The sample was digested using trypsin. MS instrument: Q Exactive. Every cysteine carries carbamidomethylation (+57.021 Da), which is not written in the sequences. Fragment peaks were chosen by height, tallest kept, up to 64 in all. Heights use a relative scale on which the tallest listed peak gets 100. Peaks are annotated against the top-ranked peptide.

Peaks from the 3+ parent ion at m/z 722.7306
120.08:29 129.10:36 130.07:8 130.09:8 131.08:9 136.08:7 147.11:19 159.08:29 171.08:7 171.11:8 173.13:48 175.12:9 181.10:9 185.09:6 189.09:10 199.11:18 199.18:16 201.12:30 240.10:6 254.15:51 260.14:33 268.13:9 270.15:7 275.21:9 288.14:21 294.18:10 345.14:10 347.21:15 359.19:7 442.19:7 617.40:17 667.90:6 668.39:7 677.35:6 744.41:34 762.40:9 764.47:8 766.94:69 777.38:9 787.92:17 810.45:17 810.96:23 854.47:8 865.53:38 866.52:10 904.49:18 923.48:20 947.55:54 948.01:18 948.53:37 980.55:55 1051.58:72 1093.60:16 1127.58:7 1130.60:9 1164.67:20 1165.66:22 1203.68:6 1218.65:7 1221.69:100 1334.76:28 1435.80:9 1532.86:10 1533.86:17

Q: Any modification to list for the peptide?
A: No, none to report.

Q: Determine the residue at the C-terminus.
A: Lysine (K).

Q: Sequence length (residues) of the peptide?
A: The peptide has 21 residues.

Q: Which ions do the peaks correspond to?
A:
* 147.11 = y1+ +K
* 275.21 = y2+ +K
* 617.40 = y5+ +TQL
* 764.47 = y6+ +F
* 865.53 = y7+ +T
* 980.55 = y8+ +D
* 1051.58 = y9+ +A
* 1164.67 = y10+ +L
* 1221.69 = y11+ +G
* 1334.76 = y12+ +L
* 667.90 = y12++
* 1435.80 = y13+ +T
* 1532.86 = y14+ +P
* 766.94 = y14++
* 810.45 = y15++ +S
* 904.49 = y17++ +TS
* 948.01 = y18++ +S
* 159.08 = b2+ +AS
* 359.19 = b4+ +LS
* 129.10 = y1-H2O+
* 130.09 = y1-NH3+
* 1203.68 = y11-H2O+
* 254.15 = b3-H2O+
* 131.08 = a2+
* 171.08 = int(ST-H2O)
* 171.11 = int(LG)
* 173.13 = int(SL-CO)
* 181.10 = int(PT-H2O)
* 185.09 = int(SP)
* 189.09 = int(ST)
* 199.11 = int(PT)
* 201.12 = int(SL)
* 120.08 = Imm-F
* 668.39 = y12++ isotope
* 810.96 = y15++ isotope
* 1533.86 = y14+ isotope

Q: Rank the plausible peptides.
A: ASLSTSSPTLGLADTFTQLKK
Conf.: confident, 99%
Next best: n/a

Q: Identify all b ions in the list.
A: b2 and b4.

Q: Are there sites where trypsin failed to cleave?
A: After K20; 1 in total.